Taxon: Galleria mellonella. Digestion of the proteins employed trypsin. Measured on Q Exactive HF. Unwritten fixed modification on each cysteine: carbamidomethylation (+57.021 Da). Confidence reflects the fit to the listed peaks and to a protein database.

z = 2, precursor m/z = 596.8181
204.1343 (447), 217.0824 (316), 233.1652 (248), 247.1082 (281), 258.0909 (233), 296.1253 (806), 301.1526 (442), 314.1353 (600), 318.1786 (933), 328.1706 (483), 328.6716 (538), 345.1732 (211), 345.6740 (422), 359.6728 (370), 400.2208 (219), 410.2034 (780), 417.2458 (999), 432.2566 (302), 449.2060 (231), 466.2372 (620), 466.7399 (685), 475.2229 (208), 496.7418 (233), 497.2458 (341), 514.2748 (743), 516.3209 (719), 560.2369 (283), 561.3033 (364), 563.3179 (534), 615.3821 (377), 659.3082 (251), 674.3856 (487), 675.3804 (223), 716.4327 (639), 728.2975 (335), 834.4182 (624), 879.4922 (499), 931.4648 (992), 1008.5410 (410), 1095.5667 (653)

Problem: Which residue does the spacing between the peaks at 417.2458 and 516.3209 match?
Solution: gap=99.0751; residue=valine (V); residue mass=99.0684

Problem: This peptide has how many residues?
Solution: Its length is 11 residues.

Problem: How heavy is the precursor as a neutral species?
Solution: 1191.622 Da, calculated as (m/z − 1.00728) × 2.

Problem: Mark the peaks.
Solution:
ion	m/z
y2	204.1343
internal SE	217.0824
b3-18	296.1253
y3-17	301.1526
b3	314.1353
y3	318.1786
y4-17	400.2208
y4	417.2458
y5	516.3209
b5-18	560.2369
y6	615.3821
b6-18	659.3082
y7	716.4327
y8	879.4922
y9	1008.5410
y10	1095.5667

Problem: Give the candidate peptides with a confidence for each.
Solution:
1. PSEYTVVVNGK, probability 99%

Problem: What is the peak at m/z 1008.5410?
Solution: You are looking at y9 at m/z 1008.5410, which corresponds to the last 9 residues (EYTVVVNGK), charge 1+.

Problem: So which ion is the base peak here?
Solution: The m/z 417.2458 peak is y4, meaning the last 4 residues (VNGK), charge 1+.